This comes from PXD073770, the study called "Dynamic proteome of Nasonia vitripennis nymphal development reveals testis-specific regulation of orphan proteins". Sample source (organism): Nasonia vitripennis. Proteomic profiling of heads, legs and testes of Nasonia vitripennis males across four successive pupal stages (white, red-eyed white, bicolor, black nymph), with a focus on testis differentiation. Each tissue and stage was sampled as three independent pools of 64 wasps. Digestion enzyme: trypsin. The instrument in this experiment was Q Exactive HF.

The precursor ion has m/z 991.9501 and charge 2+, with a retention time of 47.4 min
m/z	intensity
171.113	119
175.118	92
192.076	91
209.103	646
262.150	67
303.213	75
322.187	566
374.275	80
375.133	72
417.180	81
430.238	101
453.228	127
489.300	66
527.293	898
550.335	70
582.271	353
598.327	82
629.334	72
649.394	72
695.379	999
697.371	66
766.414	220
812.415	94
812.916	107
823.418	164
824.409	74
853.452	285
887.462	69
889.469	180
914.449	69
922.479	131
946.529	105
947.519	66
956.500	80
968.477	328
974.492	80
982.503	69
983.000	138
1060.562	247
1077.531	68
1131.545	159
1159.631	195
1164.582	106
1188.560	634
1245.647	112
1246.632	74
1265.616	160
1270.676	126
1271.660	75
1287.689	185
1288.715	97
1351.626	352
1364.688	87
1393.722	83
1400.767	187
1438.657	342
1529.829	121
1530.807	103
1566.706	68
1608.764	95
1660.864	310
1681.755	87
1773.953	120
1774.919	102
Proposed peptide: VAMDQSYGYDSAPAPPASR (firm, 99%)
Formula: C85H127N23O30S; Calculated mass: 1981.8840 Da; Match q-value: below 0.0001; Measured neutral mass: 1981.886 Da
Marked peaks: b2 171.113, y1 175.118, y2 262.150, int. MDQ 375.133, b4 417.180, y4 430.238, y5 527.293, y6 598.327, y7 695.379, y8 766.414, y9 853.452, y10 968.477, y11 1131.545, y12 1188.560, y13 1351.626, y14 1438.657, y15 1566.706, y16 1681.755
Likely interfering peptide: AHIMEIQVNGGTIEDKVK [z=2] - b2 209.103, b3 322.187, y3 374.275, b4 453.228, y4 489.300, b5 582.271, b8 922.479, y10 1060.562, y11 1159.631, y12 1287.689, b13 1364.688, y13 1400.767, b15 1608.764, y15 1660.864